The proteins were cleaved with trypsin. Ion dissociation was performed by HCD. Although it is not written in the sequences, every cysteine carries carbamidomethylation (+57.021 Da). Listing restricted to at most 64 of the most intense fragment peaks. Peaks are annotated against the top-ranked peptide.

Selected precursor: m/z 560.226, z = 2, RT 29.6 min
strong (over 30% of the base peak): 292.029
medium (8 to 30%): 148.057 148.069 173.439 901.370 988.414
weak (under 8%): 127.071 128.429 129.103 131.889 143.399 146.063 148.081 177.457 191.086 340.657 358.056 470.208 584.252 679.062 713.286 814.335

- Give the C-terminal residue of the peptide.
  K, lysine.

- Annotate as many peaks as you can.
  470.208: y3, 584.252: y4, 713.286: y5, 814.335: y6, 901.370: y7, 988.414: y8, 129.103: y1-H2O, 191.086: a2

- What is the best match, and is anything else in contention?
  #1 MSSTENCYK (confidence 99%)

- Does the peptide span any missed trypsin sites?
  There are none.

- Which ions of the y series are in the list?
  y3, y4, y5, y6, y7 and y8.